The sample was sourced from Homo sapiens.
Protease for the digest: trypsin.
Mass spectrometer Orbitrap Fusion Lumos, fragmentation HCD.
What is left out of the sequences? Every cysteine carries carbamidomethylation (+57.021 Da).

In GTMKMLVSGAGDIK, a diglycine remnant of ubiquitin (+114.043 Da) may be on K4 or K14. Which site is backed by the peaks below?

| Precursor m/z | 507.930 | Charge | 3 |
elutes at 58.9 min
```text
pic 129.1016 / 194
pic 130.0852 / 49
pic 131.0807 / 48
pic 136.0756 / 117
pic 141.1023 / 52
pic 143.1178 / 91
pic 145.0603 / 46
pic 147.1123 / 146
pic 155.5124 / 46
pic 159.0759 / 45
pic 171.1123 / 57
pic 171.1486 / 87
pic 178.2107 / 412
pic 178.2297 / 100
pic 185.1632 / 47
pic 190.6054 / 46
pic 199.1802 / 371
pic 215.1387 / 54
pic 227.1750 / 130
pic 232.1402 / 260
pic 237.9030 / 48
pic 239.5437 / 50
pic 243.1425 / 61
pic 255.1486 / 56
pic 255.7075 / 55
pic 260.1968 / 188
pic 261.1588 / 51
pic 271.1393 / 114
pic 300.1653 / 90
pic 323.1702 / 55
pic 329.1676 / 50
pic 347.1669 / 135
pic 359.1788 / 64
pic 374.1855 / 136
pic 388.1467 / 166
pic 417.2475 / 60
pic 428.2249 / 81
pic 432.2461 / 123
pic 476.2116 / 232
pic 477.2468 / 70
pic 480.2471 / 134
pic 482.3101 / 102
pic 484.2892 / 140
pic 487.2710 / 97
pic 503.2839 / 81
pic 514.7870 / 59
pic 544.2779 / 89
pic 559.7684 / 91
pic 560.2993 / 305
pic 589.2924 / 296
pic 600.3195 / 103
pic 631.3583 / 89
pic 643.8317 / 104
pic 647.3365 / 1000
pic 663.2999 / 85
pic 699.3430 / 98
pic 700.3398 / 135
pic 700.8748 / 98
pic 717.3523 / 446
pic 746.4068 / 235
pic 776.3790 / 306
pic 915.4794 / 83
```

y6 at 560.2993, y7 at 647.3365 and b6 at 776.3790 can be matched with the modification on K4, but not with it on K14. Modification site K4, peptide GTMK[GG]MLVSGAGDIK.

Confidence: 99%
Marked peaks:
147.1123: y1
260.1968: y2
432.2461: y4
503.2839: y5
560.2993: y6
647.3365: y7
746.4068: y8
159.0759: b2
663.2999: b5
776.3790: b6
129.1016: y1-H2O
130.0852: y1-NH3
243.1425: y5-H2O++
131.0807: a2
487.2710: int K[GG]ML